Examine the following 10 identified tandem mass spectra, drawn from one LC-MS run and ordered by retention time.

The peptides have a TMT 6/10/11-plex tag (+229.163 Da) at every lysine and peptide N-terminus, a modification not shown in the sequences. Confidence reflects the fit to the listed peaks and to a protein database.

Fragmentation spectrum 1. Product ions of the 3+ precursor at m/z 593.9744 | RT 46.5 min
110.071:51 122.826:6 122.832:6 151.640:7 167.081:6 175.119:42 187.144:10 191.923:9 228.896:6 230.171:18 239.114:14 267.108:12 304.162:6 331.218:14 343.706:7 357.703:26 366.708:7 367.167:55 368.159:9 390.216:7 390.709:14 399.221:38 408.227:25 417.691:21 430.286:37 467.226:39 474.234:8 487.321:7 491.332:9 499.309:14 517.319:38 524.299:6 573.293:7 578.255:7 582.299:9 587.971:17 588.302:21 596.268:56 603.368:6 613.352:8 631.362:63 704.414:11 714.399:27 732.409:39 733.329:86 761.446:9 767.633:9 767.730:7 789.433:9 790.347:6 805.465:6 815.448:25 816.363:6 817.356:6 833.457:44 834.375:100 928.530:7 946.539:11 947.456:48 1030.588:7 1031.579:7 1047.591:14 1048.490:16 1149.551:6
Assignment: TVSNTTLTHEYER
P(correct): 0.99
Lower-ranked matches: n/a
Molecular formula: C73[13C]4H123N20[15N]O27; Calculated mass: 1778.9002 Da; Precursor error: +0.7 ppm; Bond coverage: 12 of 12; Precursor neutral mass: 1778.901 Da
Fragment assignments: 110.071 is Imm-H; 175.119 is y1+; 230.171 is cleaved tag; 239.114 is internal TH; 267.108 is internal HE; 304.162 is y2+; 331.218 is b1+; 367.167 is y5++; 368.159 is internal THE; 417.691 is y6++; 430.286 is b2+; 467.226 is y3+; 474.234 is y7++; 499.309 is b3-H2O+; 517.319 is b3+; 578.255 is y4-H2O+; 587.971 is parent-H2O+++; 588.302 is parent-NH3+++; 596.268 is y4+; 603.368 is a4+; 613.352 is b4-H2O+; 631.362 is b4+; 704.414 is a5+; 714.399 is b5-H2O+; 732.409 is b5+; 733.329 is y5+; 805.465 is a6+; 815.448 is b6-H2O+; 816.363 is y6-H2O+; 833.457 is b6+; 834.375 is y6+; 928.530 is b7-H2O+; 946.539 is b7+; 947.456 is y7+; 1047.591 is b8+; 1149.551 is y9+

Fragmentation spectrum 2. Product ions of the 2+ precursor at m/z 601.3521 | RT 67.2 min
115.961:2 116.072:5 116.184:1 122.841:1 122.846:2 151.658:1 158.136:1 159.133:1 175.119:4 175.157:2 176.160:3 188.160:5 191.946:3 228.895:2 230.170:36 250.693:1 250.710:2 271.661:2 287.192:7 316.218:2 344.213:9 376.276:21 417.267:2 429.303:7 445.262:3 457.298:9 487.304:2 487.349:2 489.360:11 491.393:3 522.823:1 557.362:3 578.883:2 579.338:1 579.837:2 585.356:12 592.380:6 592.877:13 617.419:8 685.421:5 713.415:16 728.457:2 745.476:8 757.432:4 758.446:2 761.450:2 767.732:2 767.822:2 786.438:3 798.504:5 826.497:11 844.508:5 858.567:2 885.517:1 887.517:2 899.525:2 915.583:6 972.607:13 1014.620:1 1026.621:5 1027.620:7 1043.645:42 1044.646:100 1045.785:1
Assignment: NTPPFIQR
P(correct): 0.90
Lower-ranked matches: n/a
Molecular formula: C52[13C]4H89N14[15N]O14; Calculated mass: 1200.6818 Da; Precursor error: +6.5 ppm; Bond coverage: 5 of 7; Precursor neutral mass: 1200.690 Da
Fragment assignments: 175.119 is y1+; 230.170 is cleaved tag; 316.218 is a1+; 344.213 is b1+; 417.267 is a2+; 445.262 is b2+; 757.432 is y6+; 758.446 is a5+; 786.438 is b5+; 899.525 is b6+

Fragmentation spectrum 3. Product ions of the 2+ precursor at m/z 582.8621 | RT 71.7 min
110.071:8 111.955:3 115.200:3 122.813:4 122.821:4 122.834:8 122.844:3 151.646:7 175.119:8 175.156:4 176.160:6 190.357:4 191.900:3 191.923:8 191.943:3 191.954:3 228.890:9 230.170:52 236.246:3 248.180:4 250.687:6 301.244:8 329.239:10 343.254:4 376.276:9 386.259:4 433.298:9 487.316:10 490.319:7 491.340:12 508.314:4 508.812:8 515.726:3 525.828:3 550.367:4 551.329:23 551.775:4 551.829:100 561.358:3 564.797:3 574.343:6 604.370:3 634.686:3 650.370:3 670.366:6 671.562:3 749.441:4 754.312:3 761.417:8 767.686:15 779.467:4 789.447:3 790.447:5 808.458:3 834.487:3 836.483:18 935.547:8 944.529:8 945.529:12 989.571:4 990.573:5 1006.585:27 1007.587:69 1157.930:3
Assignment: VGAFANK
P(correct): 0.90
Lower-ranked matches: n/a
Molecular formula: C48[13C]8H91N11[15N]2O13; Calculated mass: 1163.7068 Da; Precursor error: +2.4 ppm; Bond coverage: 5 of 6; Precursor neutral mass: 1163.710 Da
Fragment assignments: 230.170 is cleaved tag; 301.244 is a1+; 329.239 is b1+; 376.276 is y1+; 386.259 is b2+; 490.319 is y2+; 561.358 is y3+; 574.343 is parent-NH3++; 604.370 is b4+; 779.467 is y5+; 789.447 is b6+; 836.483 is y6+

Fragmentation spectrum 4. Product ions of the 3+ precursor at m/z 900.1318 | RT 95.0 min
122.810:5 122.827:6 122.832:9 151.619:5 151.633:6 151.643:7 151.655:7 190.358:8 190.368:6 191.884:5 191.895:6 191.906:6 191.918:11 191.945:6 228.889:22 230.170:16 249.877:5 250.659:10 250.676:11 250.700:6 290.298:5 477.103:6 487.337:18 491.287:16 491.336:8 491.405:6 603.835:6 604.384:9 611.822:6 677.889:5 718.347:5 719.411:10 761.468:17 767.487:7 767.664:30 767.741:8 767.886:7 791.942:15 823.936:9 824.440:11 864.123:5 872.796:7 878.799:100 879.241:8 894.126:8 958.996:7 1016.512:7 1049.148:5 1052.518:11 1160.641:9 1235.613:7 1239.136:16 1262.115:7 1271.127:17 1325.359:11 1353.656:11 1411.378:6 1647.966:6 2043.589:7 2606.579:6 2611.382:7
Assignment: TEEEM[Oxidation]KPVLDMSDDEVK
P(correct): 0.90
Lower-ranked matches: n/a
Molecular formula: C106[13C]12H195N22[15N]3O41S2; Calculated mass: 2697.3697 Da; Precursor error: +1.4 ppm; Bond coverage: 5 of 16; Precursor neutral mass: 2697.374 Da
Fragment assignments: 230.170 is cleaved tag; 604.384 is y3+; 611.822 is b6++; 718.347 is b4+; 719.411 is y4+; 823.936 is b10++; 824.440 is b10++ M+1; 878.799 is parent-CH4SO+++; 894.126 is parent-H2O+++; 1052.518 is y7+

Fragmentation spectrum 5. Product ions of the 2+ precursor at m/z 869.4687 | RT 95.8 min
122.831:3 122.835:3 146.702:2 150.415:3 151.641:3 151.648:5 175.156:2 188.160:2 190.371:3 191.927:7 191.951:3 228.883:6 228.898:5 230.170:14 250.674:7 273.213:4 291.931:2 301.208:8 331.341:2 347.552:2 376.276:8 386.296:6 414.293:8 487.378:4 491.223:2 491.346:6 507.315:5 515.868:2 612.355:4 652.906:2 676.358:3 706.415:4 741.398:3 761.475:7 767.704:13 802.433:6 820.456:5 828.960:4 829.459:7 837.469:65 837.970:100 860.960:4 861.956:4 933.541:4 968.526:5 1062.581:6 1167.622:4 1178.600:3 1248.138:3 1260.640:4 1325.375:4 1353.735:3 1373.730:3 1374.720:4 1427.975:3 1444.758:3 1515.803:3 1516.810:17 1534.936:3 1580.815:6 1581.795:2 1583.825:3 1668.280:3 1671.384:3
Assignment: ALM[Oxidation]DELNAQMK
P(correct): 0.90
Lower-ranked matches: n/a
Molecular formula: C68[13C]8H130N16[15N]2O23S2; Calculated mass: 1736.9207 Da; Precursor error: +1.3 ppm; Bond coverage: 8 of 10; Precursor neutral mass: 1736.923 Da
Fragment assignments: 230.170 is cleaved tag; 273.213 is a1+; 301.208 is b1+; 376.276 is y1+; 386.296 is a2+; 414.293 is b2+; 507.315 is y2+; 612.355 is b4-CH4SO+; 676.358 is b4+; 706.415 is y4+; 741.398 is b5-CH4SO+; 820.456 is y5+; 837.469 is parent-CH4SO++; 837.970 is parent-CH4SO++ M+1; 860.960 is parent-NH3++; 933.541 is y6+; 968.526 is b7-CH4SO+; 1062.581 is y7+; 1167.622 is b9-CH4SO+; 1260.640 is y9-CH4SO+; 1373.730 is y10-CH4SO+

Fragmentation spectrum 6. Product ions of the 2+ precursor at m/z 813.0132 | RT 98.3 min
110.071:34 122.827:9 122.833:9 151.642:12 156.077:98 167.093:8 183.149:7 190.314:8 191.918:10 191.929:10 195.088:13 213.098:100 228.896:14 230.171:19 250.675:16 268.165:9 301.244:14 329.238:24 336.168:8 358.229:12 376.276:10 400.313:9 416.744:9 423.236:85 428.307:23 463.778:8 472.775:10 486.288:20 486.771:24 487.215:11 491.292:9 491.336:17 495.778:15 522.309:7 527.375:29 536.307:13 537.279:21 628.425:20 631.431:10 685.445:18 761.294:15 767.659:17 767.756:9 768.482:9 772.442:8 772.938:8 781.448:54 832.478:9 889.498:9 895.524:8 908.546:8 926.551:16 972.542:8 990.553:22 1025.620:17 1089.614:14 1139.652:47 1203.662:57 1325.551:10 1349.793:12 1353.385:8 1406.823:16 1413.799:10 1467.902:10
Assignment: QQPQIAVAALK
P(correct): 0.90
Lower-ranked matches: n/a
Molecular formula: C68[13C]8H131N17[15N]2O19; Calculated mass: 1624.0078 Da; Precursor error: +2.5 ppm; Bond coverage: 5 of 10; Precursor neutral mass: 1624.012 Da
Fragment assignments: 230.171 is cleaved tag; 358.229 is b1+; 376.276 is y1+; 486.288 is b2+; 631.431 is y4+; 895.524 is b6+

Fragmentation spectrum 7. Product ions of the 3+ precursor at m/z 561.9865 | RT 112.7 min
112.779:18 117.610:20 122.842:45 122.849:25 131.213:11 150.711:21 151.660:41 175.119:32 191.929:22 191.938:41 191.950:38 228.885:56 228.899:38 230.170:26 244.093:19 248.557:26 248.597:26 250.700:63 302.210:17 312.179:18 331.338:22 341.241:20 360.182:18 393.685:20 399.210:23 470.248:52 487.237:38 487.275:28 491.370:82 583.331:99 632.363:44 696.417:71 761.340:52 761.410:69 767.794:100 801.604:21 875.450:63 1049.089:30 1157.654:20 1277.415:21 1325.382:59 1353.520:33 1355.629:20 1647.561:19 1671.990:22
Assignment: MTVAENLLLASHR
P(correct): 0.99
Lower-ranked matches: n/a
Molecular formula: C70[13C]4H127N20[15N]O21S; Calculated mass: 1682.9341 Da; Precursor error: +2.1 ppm; Bond coverage: 9 of 12; Precursor neutral mass: 1682.938 Da
Fragment assignments: 175.119 is y1+; 230.170 is cleaved tag; 312.179 is y2+; 399.210 is y3+; 470.248 is y4+; 583.331 is y5+; 632.363 is b4+; 696.417 is y6+; 761.410 is b5+; 875.450 is b6+

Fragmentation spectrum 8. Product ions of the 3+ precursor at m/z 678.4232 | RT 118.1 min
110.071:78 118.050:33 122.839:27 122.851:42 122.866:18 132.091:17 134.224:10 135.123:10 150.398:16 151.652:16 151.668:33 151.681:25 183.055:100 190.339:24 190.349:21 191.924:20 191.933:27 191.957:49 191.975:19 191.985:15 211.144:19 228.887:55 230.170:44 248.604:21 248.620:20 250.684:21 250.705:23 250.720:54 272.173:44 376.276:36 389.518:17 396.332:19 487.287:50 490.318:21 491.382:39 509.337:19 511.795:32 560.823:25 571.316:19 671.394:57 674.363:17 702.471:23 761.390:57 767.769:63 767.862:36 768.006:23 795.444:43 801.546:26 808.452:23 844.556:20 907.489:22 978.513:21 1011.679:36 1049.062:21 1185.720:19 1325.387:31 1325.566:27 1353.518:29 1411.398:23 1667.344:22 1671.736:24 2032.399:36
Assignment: ALEQHLTPIVVINK
P(correct): 0.99
Lower-ranked matches: n/a
Molecular formula: C88[13C]8H163N21[15N]2O24; Calculated mass: 2032.2450 Da; Precursor error: +1.3 ppm; Bond coverage: 7 of 13; Precursor neutral mass: 2032.248 Da
Fragment assignments: 110.071 is Imm-H; 230.170 is cleaved tag; 376.276 is y1+; 490.318 is y2+; 511.795 is b7++; 671.394 is b4+; 702.471 is y4+; 801.546 is y5+; 808.452 is b5+; 1011.679 is y7+

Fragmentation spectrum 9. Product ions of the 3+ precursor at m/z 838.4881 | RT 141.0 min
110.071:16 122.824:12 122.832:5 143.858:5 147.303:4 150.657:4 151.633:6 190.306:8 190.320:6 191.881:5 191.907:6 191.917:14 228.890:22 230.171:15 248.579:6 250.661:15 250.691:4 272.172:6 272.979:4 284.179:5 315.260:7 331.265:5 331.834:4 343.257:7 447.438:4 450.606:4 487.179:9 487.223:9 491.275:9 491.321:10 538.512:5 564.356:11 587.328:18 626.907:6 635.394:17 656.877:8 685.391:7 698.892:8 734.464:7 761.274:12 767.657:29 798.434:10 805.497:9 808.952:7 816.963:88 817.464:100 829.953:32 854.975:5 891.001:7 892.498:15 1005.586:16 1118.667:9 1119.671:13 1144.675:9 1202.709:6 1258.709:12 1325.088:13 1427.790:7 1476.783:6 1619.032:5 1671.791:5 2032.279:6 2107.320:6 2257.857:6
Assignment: EATFTLLLHGGPEIAVASTK
P(correct): 0.99
Lower-ranked matches: n/a
Molecular formula: C109[13C]8H191N25[15N]2O33; Calculated mass: 2512.4307 Da; Precursor error: +4.7 ppm; Bond coverage: 11 of 19; Precursor neutral mass: 2512.442 Da
Fragment assignments: 110.071 is Imm-H; 230.171 is cleaved tag; 564.356 is y3+; 635.394 is y4+; 656.877 is b10++; 685.391 is b11++; 734.464 is y5+; 798.434 is b13++; 805.497 is y6+; 854.975 is b14++; 892.498 is b6+; 1005.586 is b7+; 1118.667 is b8+; 1144.675 is y9+; 1258.709 is y11+

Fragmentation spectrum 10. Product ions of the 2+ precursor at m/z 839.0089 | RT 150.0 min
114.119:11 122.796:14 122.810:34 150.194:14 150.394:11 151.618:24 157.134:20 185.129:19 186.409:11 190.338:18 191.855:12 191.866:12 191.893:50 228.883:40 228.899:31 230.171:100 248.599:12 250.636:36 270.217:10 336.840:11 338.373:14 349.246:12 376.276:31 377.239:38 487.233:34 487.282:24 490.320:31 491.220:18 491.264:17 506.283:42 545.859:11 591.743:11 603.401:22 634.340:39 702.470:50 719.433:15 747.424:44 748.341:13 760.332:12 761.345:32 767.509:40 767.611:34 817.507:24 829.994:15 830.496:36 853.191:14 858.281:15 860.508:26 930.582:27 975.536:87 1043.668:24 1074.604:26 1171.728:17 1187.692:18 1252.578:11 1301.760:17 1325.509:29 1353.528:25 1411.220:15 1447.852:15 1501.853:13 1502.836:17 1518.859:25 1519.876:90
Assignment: FEQILDVLNK
P(correct): 0.99
Lower-ranked matches: n/a
Molecular formula: C72[13C]8H131N15[15N]2O21; Calculated mass: 1675.9915 Da; Precursor error: +7.0 ppm; Bond coverage: 9 of 9; Precursor neutral mass: 1676.003 Da
Fragment assignments: 230.171 is cleaved tag; 349.246 is a1+; 376.276 is y1+; 377.239 is b1+; 490.320 is y2+; 506.283 is b2+; 603.401 is y3+; 634.340 is b3+; 702.470 is y4+; 719.433 is a4+; 747.424 is b4+; 817.507 is y5+; 829.994 is parent-H2O++; 830.496 is parent-NH3++; 860.508 is b5+; 930.582 is y6+; 975.536 is b6+; 1043.668 is y7+; 1074.604 is b7+; 1171.728 is y8+; 1187.692 is b8+

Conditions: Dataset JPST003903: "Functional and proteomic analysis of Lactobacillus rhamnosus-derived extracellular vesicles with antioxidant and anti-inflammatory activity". The sample was obtained from Lacticaseibacillus rhamnosus. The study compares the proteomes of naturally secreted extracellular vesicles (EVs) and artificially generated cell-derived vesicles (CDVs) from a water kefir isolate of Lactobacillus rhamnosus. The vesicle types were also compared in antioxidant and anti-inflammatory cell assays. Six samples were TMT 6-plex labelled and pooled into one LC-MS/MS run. Sample details: strain: BS-Pro-8 (KCTC 15876BP); material: bacterial vesicles (extracellular vesicles and cell-derived vesicles, pooled); method: TMT 6-plex, nano-LC C18, Orbitrap Exploris 480; tmt channels: extracellular vesicles and cell-derived vesicles. Protease for the digest: trypsin. Fragmentation | HCD.